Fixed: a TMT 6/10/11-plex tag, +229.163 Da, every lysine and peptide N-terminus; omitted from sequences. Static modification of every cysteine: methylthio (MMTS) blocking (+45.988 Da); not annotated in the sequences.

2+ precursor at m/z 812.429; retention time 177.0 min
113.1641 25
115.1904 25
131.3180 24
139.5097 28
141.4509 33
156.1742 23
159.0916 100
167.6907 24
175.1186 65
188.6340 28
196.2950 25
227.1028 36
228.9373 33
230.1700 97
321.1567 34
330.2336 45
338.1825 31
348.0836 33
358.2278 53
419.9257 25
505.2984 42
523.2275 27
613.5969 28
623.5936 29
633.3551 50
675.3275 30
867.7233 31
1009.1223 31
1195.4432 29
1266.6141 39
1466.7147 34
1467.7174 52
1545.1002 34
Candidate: QFQPEIQWYR, 0.99
Formula: C74[13C]4H111N18[15N]O19
Theoretical neutral mass: 1622.8408 Da
Explained intensity: 45%
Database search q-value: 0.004
Precursor neutral mass: 1622.843 Da
Peak labels: W immonium 159.09 | y1 175.12 | cleaved tag 230.17 | y2-NH3 321.16 | a1 330.23 | y2 338.18 | b1 358.23 | b2 505.30 | b3 633.36 | y9 1266.61

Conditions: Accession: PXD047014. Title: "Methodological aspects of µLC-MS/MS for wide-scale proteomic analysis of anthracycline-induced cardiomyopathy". The sample analysed here came from Oryctolagus cuniculus. Recorded for this sample: strain: New Zealand White; material: left ventricular myocardium; tmt channels: daunorubicin-treated and saline control, 3 animals each. The peptides result from digestion with trypsin. Fragmentation by HCD; spectra measured on Q Exactive.